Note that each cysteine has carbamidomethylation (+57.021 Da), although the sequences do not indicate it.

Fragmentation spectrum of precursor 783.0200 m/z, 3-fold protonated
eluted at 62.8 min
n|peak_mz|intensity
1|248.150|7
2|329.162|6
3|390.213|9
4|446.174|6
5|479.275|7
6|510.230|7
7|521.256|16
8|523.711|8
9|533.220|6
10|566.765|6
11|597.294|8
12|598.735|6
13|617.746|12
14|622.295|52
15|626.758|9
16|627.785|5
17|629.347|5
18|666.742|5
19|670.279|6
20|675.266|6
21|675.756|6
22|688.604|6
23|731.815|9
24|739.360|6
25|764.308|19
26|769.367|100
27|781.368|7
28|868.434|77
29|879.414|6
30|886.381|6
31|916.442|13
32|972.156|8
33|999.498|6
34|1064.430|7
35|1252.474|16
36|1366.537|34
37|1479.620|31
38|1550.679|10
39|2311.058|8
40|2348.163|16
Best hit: EFKDEDWNMGNIVFTMTNR
Match confidence: 99%
Mods: none
Calculated monoisotopic mass: 2346.0409 Da
Error: -1.2 ppm
Explained intensity: 65%
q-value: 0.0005
Precursor neutral mass: 2346.038 Da
Order taken from the database: E1-D6, W7-N8, M9-G10, T17-R19
Marked peaks: y3 at 390.213, y4 at 521.256, b8-H2O(2+) at 523.711, b10-H2O(2+) at 617.746, y5 at 622.295, b10(2+) at 626.758, b11-NH3(2+) at 675.266, b6 at 764.308, y6 at 769.367, y7 at 868.434, b8 at 1064.430, b11 at 1366.537, b12 at 1479.620

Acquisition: Sample conditions: extract: PBS wash with protease inhibitors. Proteins were subjected to digestion with trypsin. Instrument = timsTOF Pro.